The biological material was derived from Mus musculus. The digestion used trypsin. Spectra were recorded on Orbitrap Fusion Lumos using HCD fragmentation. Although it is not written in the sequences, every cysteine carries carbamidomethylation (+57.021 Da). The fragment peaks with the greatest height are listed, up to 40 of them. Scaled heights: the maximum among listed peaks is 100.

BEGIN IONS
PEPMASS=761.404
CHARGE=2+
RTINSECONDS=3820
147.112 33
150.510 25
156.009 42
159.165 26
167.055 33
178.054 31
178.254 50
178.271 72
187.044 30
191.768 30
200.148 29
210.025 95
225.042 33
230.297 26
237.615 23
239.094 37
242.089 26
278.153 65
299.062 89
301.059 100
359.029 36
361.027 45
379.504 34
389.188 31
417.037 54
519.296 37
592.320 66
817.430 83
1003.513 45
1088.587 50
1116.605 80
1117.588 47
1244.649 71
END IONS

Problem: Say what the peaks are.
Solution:
147.112 → y1+ +K
278.153 → y2+ +M
519.296 → y4+ +IQ
592.320 → b5+
817.430 → b7+ +PQ
1003.513 → b8+ +W
1116.605 → b9+ +I
1244.649 → b10+ +Q
389.188 → y3-NH3+

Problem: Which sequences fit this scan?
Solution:
1. [Gln->pyro-Glu]-QNRPIPQWIQMK (almost certain, 99%)

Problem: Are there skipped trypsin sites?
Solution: Zero.

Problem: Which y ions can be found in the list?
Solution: y1, y2 and y4.

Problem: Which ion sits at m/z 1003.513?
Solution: The ion b8+ gives the peak at m/z 1003.513; it corresponds to the first 8 residues (QNRPIPQW), charge 1+.